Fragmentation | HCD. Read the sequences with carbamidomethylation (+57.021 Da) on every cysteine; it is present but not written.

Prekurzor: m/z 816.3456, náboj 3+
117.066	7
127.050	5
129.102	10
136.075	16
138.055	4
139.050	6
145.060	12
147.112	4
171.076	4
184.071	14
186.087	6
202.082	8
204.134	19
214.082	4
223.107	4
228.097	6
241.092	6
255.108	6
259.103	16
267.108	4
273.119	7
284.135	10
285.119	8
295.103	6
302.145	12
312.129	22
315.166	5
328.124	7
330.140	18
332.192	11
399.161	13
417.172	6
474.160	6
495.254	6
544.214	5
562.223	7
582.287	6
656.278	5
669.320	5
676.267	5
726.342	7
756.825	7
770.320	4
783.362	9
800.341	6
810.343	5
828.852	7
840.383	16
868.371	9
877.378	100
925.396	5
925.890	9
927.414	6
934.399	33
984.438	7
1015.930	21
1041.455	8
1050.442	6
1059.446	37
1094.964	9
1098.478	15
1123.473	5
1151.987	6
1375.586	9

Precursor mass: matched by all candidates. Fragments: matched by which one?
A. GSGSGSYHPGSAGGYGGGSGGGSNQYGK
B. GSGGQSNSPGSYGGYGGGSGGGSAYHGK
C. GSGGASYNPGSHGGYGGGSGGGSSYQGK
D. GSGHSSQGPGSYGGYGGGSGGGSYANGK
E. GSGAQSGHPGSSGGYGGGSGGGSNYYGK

C, which is GSGGASYNPGSHGGYGGGSGGGSSYQGK. Ion types: b and y; matched: 7 for A, 9 for B, 29 for C, 6 for D and 7 for E.

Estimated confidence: firm, 99%
Labelled peaks: 147.112 -> y1 | 204.134 -> y2 | 332.192 -> y3 | 495.254 -> y4 | 582.287 -> y5 | 669.320 -> y6 | 726.342 -> y7 | 783.362 -> y8 | 840.383 -> y9 | 927.414 -> y10 | 984.438 -> y11 | 1041.455 -> y12 | 1098.478 -> y13 | 1375.586 -> y16 | 756.825 -> y17++ | 800.341 -> y18++ | 828.852 -> y19++ | 877.378 -> y20++ | 934.399 -> y21++ | 1015.930 -> y22++ | 1059.446 -> y23++ | 1094.964 -> y24++ | 1123.473 -> y25++ | 1151.987 -> y26++ | 145.060 -> b2 | 202.082 -> b3 | 259.103 -> b4 | 330.140 -> b5 | 417.172 -> b6 | 129.102 -> y1-H2O | 315.166 -> y3-NH3 | 868.371 -> y20-H2O++ | 925.396 -> y21-H2O++ | 925.890 -> y21-NH3++ | 1050.442 -> y23-H2O++ | 127.050 -> b2-H2O | 184.071 -> b3-H2O | 241.092 -> b4-H2O | 312.129 -> b5-H2O | 399.161 -> b6-H2O | 562.223 -> b7-H2O | 676.267 -> b8-H2O | 117.066 -> a2 | 302.145 -> a5 | 810.343 -> parent-H2O+++ | 186.087 -> QG internal | 273.119 -> SGGA internal | 136.075 -> Imm-Y